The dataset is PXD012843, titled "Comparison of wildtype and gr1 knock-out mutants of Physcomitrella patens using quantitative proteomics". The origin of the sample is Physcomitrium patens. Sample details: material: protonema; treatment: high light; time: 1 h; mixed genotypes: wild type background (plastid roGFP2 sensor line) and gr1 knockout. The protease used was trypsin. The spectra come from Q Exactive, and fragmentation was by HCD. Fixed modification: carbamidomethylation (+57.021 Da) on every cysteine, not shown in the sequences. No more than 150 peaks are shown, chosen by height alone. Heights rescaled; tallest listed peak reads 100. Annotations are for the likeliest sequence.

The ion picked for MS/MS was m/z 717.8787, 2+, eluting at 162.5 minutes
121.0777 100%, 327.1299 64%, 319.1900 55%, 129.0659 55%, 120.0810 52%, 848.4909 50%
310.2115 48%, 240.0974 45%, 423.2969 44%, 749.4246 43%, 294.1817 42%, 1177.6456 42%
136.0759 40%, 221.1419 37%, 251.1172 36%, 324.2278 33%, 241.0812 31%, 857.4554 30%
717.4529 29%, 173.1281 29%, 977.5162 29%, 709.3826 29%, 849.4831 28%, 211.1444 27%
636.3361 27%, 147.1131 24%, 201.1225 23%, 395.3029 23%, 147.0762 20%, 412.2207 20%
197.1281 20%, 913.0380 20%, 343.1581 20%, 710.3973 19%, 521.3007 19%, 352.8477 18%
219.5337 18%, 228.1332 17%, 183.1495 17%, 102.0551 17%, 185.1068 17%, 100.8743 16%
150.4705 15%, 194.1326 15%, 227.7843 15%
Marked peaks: 102.0551 is a1; 120.0810 is immonium F; 147.1131 is y1; 240.0974 is b2-H2O; 241.0812 is b2-NH3; 294.1817 is y2; 327.1299 is b3-H2O; 521.3007 is y4; 636.3361 is y5; 749.4246 is y6; 848.4909 is y7; 1177.6456 is y10
Sequences that fit:
- EQSLEVIDNIFK	0.99
PTMs: none | Formula: C64H103N15O22 | Monoisotopic mass: 1433.7402 Da | Error: +1.8 ppm | Matched intensity: 32% | Bonds covered: 7 of 11 | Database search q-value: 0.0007 | Protein: GST N-terminal domain-containing protein (LOC112288856, A9RIP1) | Location: 229-240 | Species: Physcomitrium patens | Observed mass: 1433.743 Da | Stretches of unproven order: E1-Q2, S3-E5, N9-I10